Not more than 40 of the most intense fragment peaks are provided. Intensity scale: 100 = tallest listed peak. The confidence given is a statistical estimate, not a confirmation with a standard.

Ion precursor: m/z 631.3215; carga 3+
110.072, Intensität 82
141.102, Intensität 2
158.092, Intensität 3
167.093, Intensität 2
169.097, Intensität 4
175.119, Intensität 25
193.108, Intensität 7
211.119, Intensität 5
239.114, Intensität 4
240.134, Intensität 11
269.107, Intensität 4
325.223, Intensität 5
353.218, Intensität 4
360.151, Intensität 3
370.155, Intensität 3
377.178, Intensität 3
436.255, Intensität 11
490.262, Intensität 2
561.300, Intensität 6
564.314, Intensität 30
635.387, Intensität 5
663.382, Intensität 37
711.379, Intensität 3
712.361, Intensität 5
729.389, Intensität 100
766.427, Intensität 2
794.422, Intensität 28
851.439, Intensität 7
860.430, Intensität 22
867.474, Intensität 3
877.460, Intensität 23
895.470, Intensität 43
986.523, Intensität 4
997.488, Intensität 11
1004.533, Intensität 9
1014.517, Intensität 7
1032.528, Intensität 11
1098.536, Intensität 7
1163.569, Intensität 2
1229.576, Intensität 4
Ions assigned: 175.119 y1, 377.178 y3, 490.262 y4, 561.300 y5, 729.389 y7, 860.430 y8, 997.488 y9, 1098.536 y10, 1229.576 y11, 436.255 b1, 564.314 b2, 663.382 b3, 794.422 b4, 895.470 b5, 1032.528 b6, 1163.569 b7, 158.092 y1-NH3, 360.151 y3-NH3, 711.379 y7-H2O, 712.361 y7-NH3, 877.460 b5-H2O, 1014.517 b6-H2O, 635.387 a3, 766.427 a4, 867.474 a5, 1004.533 a6, 141.102 internal PA-CO, 169.097 internal PA, 211.119 internal TH-CO, 239.114 internal TH, 240.134 internal PAA, 269.107 internal HM, 353.218 internal PAAI, 370.155 internal MTH, 110.072 immonium H
Best candidate: (tmtpro)-MQVMTHMPAAISDR (prob. 99%)
Mods: a TMTpro tag on the N-terminus | Calculated mass: 1890.9439 Da | Error: -0.6 ppm | Bonds covered: 11 of 13 | From protein: D-beta-hydroxybutyrate dehydrogenase, mitochondrial (BDH1, A0A9F5JFF0) | Residues: 331-344 | Taxon: Python bivittatus | Order not shown by the fragments: P8-A9, S12-D13

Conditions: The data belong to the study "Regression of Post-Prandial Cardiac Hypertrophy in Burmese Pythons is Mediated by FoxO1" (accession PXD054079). The origin of the sample is Python bivittatus. Conditions of this sample: material: heart ventricle tissue; mixed: pooled feeding timepoints (TMT multiplex). Proteolytic enzyme: trypsin. Spectra were acquired on Q Exactive HF-X. The software merged each recognised isotope cluster into one peak at charge 1.